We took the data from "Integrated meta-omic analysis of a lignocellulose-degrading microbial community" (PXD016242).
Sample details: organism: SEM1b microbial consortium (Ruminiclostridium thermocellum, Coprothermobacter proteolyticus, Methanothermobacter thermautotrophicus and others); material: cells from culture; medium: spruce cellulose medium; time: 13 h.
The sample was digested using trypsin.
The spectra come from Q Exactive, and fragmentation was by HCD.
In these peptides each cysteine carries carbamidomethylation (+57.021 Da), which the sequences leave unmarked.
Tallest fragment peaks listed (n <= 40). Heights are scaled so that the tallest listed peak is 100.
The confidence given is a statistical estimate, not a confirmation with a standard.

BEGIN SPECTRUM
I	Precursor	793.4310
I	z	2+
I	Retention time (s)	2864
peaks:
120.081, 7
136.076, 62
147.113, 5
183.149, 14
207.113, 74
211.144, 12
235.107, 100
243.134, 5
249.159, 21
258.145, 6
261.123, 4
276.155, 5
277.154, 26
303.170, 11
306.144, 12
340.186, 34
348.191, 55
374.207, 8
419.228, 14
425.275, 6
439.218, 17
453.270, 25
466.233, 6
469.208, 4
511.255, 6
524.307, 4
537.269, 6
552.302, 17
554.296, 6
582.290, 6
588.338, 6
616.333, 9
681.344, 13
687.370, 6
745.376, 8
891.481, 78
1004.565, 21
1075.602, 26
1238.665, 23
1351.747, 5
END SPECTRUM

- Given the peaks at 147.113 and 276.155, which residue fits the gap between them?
  Delta = 129.042; match: glutamate (E) (residue mass 129.043).

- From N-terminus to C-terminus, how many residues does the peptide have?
  13 residues in total.

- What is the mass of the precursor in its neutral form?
  Take the m/z, subtract 1.00728, multiply what remains by 2, and you get 1584.847 Da.

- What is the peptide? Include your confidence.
  AYLYALPIELYEK - 0.99

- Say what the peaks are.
  136.076 = immonium Y | 147.113 = y1 | 183.149 = int. LP-CO | 207.113 = a2 | 211.144 = int. LP | 235.107 = b2 | 243.134 = int. IE | 249.159 = int. YL-CO | 258.145 = y2-H2O | 276.155 = y2 | 277.154 = int. YL | 340.186 = int. PIE | 348.191 = b3 | 439.218 = y3 | 453.270 = int. LPIE | 511.255 = b4 | 552.302 = y4 | 554.296 = a5 | 582.290 = b5 | 616.333 = int. PIELY | 681.344 = y5 | 745.376 = int. PIELYE | 891.481 = y7 | 1004.565 = y8 | 1075.602 = y9 | 1238.665 = y10 | 1351.747 = y11

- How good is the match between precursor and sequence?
  With a calculated m/z of 793.4292, the error comes to +2.2 ppm.